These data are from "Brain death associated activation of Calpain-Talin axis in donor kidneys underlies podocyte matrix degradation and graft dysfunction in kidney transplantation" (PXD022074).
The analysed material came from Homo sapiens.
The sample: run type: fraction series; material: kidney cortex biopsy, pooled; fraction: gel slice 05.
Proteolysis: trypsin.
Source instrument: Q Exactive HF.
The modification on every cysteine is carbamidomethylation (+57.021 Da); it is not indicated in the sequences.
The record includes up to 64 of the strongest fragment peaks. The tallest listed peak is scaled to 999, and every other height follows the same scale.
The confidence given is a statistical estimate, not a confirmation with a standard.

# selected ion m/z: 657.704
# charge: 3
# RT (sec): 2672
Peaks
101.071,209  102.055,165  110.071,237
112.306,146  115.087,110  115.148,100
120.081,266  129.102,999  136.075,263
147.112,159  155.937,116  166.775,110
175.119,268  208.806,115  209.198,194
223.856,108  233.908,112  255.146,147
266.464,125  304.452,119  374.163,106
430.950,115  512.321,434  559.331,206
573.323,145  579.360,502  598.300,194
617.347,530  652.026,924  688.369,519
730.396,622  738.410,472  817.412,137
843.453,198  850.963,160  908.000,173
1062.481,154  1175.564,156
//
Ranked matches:
#1 RLLEPEAPGLCRPPLPR	0.90
Molecular formula: C87H147N27O23S | Theoretical neutral mass: 1970.0884 Da | Matched intensity: 50% | Bond coverage: 5 of 16 | From protein: Afadin (AFDN, P55196) | Stretches of unproven order: L2-E4, P5-E6, A7-R12, P13-P16
Peak assignments: precursor-NH3(3+) = 652.026, y(13)(2+) = 730.396, y(11)(2+) = 617.347, b(12)-NH3(2+) = 688.369, y(5) = 579.360, b(6) = 738.410, b(4) = 512.321, y(1) = 175.119, y(16)(2+) = 908.000, imm(E) = 102.055, y(2)-NH3 = 255.146, y(10)-NH3(2+) = 573.323